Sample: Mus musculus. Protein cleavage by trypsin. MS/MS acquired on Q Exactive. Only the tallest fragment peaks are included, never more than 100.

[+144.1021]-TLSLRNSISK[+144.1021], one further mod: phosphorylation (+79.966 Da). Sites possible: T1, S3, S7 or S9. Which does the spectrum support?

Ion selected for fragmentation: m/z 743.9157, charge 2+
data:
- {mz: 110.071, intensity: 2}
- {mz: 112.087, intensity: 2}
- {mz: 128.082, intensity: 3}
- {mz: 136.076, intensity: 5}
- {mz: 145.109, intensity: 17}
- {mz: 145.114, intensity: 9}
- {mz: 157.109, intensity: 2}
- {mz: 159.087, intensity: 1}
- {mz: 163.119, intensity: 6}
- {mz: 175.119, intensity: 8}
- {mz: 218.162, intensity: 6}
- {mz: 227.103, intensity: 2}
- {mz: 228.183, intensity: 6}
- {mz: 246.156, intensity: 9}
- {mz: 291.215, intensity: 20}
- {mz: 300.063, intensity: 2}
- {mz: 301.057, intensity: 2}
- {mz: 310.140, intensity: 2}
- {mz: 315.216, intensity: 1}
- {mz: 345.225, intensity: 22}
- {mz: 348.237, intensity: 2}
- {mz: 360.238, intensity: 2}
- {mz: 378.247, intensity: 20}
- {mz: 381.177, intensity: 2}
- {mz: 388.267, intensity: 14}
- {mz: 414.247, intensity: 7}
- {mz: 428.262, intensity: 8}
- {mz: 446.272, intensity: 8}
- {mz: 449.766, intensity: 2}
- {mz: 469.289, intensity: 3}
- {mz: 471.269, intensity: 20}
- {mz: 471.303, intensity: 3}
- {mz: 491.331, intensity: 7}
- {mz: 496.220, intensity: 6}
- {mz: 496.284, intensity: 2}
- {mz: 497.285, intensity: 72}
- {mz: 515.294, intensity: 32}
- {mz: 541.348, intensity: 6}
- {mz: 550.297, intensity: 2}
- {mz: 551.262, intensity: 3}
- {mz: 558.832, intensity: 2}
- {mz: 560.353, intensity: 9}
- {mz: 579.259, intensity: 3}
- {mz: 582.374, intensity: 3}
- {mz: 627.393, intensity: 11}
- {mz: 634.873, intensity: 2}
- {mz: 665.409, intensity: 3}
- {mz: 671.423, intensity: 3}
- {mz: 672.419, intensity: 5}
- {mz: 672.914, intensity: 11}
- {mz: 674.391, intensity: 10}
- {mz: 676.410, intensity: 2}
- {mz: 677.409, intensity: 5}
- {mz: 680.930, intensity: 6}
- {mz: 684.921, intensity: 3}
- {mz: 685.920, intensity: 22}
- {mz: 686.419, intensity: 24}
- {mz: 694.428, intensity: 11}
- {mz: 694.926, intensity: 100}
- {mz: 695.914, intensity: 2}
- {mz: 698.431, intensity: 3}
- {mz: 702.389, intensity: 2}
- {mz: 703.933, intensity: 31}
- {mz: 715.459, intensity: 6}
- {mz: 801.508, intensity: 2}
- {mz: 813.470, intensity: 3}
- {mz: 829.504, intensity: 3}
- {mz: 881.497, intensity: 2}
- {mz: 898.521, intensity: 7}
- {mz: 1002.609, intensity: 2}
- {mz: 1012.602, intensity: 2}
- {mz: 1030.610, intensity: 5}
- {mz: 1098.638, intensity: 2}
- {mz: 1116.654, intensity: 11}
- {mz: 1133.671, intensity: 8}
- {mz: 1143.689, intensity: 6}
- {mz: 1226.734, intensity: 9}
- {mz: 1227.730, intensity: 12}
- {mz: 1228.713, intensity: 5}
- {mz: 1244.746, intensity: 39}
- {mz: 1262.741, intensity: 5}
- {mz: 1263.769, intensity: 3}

For y(2) at 378.247 and y(3) at 491.331, S7 gives a match and placement on S9 gives none. Supporting ion data: b(3) at 446.272, b(5) at 715.459 and b(6) at 829.504. Fit: S7, not S3. S7, not T1, is consistent with b(1) at 246.156, b(3) at 446.272 and b(5) at 715.459. [+144.1021]-TLSLRNS[+79.9663]ISK[+144.1021], with S7 as the site.

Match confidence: very strong, 99%
Interpreted peaks:
694.926,prec-H3PO4++
378.247,y(2)
291.215,y(1)
471.269,internal-SLRN
145.109,cleaved tag
674.391,y(5)-H3PO4
560.353,y(4)-H3PO4
246.156,b(1)
428.262,b(3)-H2O
446.272,b(3)
491.331,y(3)
898.521,b(7)-H3PO4
541.348,b(4)-H2O
218.162,a(1)
1143.689,y(9)-H3PO4
715.459,b(5)
1030.610,y(8)-H3PO4
698.431,b(5)-NH3
829.504,b(6)
801.508,a(6)
449.766,b(7)-H3PO4++
112.087,R-NH3 immonium
1098.638,b(9)-H3PO4
360.238,y(2)-H2O